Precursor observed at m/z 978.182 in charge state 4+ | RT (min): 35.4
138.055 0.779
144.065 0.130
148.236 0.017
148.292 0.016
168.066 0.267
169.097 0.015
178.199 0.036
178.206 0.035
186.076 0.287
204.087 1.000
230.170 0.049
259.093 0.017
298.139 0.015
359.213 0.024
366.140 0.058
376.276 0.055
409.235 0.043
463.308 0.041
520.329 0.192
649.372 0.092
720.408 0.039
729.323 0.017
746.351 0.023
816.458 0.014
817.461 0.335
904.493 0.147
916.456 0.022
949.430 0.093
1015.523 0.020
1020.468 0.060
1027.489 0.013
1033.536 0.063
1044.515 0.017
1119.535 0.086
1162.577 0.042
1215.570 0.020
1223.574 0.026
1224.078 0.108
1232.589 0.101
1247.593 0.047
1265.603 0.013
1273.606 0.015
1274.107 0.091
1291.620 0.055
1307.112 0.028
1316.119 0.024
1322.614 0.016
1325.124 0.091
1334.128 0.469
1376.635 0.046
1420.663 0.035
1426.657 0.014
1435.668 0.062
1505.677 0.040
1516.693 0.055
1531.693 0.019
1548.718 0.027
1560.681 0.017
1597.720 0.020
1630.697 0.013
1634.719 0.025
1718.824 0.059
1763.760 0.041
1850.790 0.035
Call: (tmt)-EN(HexNAc4Hex3Fuc1)GTDAVQEEEESPAEGSK(tmt) isolated at M+1
Posterior probability: 0.90
Other contenders: n/a
PTMs: a TMT 6/10/11-plex tag on the N-terminus, an N-glycan of composition HexNAc4Hex3Fuc1 on N2 and a TMT 6/10/11-plex tag on K19
Theoretical neutral mass: 3907.6993 Da
Explained intensity: 82%
Source protein: Hypoxia up-regulated protein 1 (Hyou1, Q9JKR6)
Location: 595-613
Species: Mus musculus
Measured neutral mass: 3908.699 Da (M+1 peak)
Order taken from the database: N2-D5, A6-V7
Fragment assignments:
ion	m/z
HexNAc fragment oxonium	138.055
HexNAc fragment oxonium	144.065
HexNAc-2H2O oxonium	168.066
PA internal	169.097
HexNAc-H2O oxonium	186.076
HexNAc oxonium	204.087
intact tag	230.170
EE internal	259.093
PAE internal	298.139
b1	359.213
HexHexNAc oxonium	366.140
y1	376.276
y6^2+	409.235
y2	463.308
y3	520.329
y4	649.372
y5	720.408
b5-NH3	729.323
b5	746.351
y6	817.461
y7	904.493
b7	916.456
y8-H2O	1015.523
b8-NH3	1027.489
y8	1033.536
b8	1044.515
y9	1162.577
Y0^2+	1232.589
y10-H2O	1273.606
y10	1291.620
Y1^2+	1334.128
y11	1420.663
Y2^2+	1435.668
Y3^2+	1516.693
y12-NH3	1531.693
y12	1548.718
b12	1560.681
Y4^2+	1597.720
b13-NH3	1630.697
y14	1718.824

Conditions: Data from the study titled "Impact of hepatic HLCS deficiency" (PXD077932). This sample is of Mus musculus origin. Experimental condition: run type: fraction series; material: liver; genotype: Hlcs floxed; time: 24 h fasted; tmt mix: eGFP-injected control and iCre-injected Hlcs liver knockout; fraction: 22. Protease used: trypsin. Peptides were fragmented with HCD and the spectra were recorded on Orbitrap Fusion Lumos.